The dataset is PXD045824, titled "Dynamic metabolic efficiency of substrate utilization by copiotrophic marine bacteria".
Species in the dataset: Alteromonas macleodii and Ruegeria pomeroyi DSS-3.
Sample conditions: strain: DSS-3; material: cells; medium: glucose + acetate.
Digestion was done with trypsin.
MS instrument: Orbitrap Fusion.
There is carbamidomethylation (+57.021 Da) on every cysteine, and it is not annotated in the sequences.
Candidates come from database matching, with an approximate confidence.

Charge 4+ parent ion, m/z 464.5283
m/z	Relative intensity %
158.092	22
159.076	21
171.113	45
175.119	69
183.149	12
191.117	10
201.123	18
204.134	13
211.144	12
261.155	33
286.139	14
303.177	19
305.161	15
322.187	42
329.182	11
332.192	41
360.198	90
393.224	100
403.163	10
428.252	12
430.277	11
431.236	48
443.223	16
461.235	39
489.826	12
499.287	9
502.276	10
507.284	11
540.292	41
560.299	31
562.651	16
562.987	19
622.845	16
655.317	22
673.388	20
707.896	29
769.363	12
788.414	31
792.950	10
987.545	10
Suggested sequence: AVDLKRPLILFSAAGGAR - highly likely, 90%
Error: +0.1 ppm; Share of listed intensity explained: 31%; Bonds covered: 7 of 17; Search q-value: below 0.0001; Species: Ruegeria pomeroyi; Neutral mass: 1854.084 Da
Ion assignments: 175.119 y1; 303.177 y3; 360.198 y4; 431.236 y5; 502.276 y6; 171.113 b2; 286.139 b3; 158.092 y1-17
Probably co-isolated: VKDMFNDFAFR, 3+, precursor 463.89. Ions: 322.187 y2; 393.224 y3; 540.292 y4; 655.317 y5; 769.363 y6